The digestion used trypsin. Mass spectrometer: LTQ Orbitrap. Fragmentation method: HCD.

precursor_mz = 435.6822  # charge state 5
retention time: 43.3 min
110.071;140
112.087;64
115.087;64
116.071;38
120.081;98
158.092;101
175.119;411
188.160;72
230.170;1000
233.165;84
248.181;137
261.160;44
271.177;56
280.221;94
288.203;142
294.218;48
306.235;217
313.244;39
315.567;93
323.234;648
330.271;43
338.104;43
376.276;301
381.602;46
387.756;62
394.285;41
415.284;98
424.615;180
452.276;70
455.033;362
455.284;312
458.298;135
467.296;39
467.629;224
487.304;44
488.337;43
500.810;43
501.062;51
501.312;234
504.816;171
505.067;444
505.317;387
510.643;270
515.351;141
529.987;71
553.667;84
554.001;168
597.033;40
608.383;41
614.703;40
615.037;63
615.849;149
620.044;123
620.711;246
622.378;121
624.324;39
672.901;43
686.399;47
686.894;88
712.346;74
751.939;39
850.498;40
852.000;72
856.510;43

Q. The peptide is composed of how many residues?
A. The peptide is 10 residues long.

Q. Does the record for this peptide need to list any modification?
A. Yes. Reportable: a TMT 6/10/11-plex tag on the N-terminus, a TMT 6/10/11-plex tag on K1, a TMT 6/10/11-plex tag on K2 and a TMT 6/10/11-plex tag on K10.

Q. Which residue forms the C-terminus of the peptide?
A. Lysine (K)

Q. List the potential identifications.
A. [TMT6plex]-K[TMT6plex]K[TMT6plex]PTEEEIRK[TMT6plex], probability 0.90

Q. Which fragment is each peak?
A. whole tag = 230.170 | y(3)++ = 323.234 | y(1) = 376.276 | b(7)+++ = 510.643 | b(6)+++ = 467.629 | b(5)+++ = 424.615 | y(8)++ = 615.849 | y(2)-NH3 = 515.351 | b(2)+++ = 315.567 | y(9)+++ = 529.987 | y(5)++ = 452.276 | imm(R-NH3) = 112.087 | y(4)++ = 387.756 | b(1)++ = 294.218 | b(4)+++ = 381.602

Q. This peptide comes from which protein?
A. tRNA endonuclease ANKZF1 (ANKZF1, Q9H8Y5), residues 374 to 383.

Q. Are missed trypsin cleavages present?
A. 2 missed: after K1 and R9.

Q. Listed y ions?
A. y1, y3, y4, y5, y8 and y9.

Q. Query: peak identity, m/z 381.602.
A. m/z 381.602 is assigned as b(4)+++, that is, the first 4 residues (KKPT), charge 3+.